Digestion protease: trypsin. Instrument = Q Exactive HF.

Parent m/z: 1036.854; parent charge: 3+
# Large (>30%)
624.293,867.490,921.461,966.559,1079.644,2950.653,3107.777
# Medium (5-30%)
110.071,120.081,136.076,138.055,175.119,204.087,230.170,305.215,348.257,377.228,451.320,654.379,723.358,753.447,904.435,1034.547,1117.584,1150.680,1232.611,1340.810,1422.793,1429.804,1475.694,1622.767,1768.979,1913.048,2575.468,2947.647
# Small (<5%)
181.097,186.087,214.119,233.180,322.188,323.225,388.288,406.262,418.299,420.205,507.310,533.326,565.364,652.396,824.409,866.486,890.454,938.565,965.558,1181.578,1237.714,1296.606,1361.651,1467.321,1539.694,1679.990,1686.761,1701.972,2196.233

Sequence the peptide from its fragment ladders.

With m/z 1036.854 and charge 3+, the precursor has a neutral mass of 3107.540 Da.

y ladder from the C-terminus, baseline water + proton = 19.018:
y1 175.119: +156.101 = R
y3 420.205: +245.086 = possibly M + N (order not shown)
y5 624.293: +204.088 = possibly F + G (order not shown)
y6 723.358: +99.065 = V
y7 824.409: +101.051 = T
y8 921.461: +97.052 = P
y9 1034.547: +113.086 = L/I
y10 1181.578: +147.031 = M(+15.99)
y11 1296.606: +115.028 = D
y13 1539.694: +243.088 = possibly D + Q, or E + N, or G + W (order not shown)
y14 1686.761: +147.067 = F
MH+ minus the last y ion: 1421.79 = a gap (residues unknown)

With a proton (1.007) as the starting point, the b ladder from the N-terminus reads:
b1 406.262: +405.255 = T with the terminal +304.21
b2 507.310: +101.048 = T
b3 654.379: +147.069 = F
b4 753.447: +99.068 = V
b5 867.490: +114.043 = N
b6 966.559: +99.069 = V
b7 1079.644: +113.085 = L/I
b8 1150.680: +71.036 = A
b9 1237.714: +87.034 = S
b11 1422.793: +185.079 = possibly A + N, or G + Q (order not shown)

Combined: [TMTpro]-TTFVNVLAS<185.079>F<243.088>DM[Oxidation]LPTV<204.088><245.086>R. These steps give only the mass of each gap. L is written for L/I.

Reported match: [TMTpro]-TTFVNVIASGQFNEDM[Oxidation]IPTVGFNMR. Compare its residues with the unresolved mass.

- GQ: calculated 185.080, observed 185.079
- NE: calculated 243.086, observed 243.088
- GF: calculated 204.090, observed 204.088
- NM: calculated 245.083, observed 245.086
The whole peptide comes to 3107.538 Da, against 3107.540 measured.

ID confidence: 99%
Matched peaks: 175.119 = y1+; 420.205 = y3+; 624.293 = y5+; 723.358 = y6+; 824.409 = y7+; 921.461 = y8+; 1034.547 = y9+; 1181.578 = y10+; 1296.606 = y11+; 1539.694 = y13+; 1686.761 = y14+; 406.262 = b1+; 507.310 = b2+; 654.379 = b3+; 753.447 = b4+; 867.490 = b5+; 966.559 = b6+; 1079.644 = b7+; 1150.680 = b8+; 1237.714 = b9+; 1422.793 = b11+; 904.435 = y8-NH3+; 1117.584 = y10-CH4SO+; 1232.611 = y11-CH4SO+; 1361.651 = y12-CH4SO+; 1475.694 = y13-CH4SO+; 1622.767 = y14-CH4SO+; 938.565 = a6+; 186.087 = GQ internal; 214.119 = VN internal; 120.081 = imm(F); 305.215 = whole tag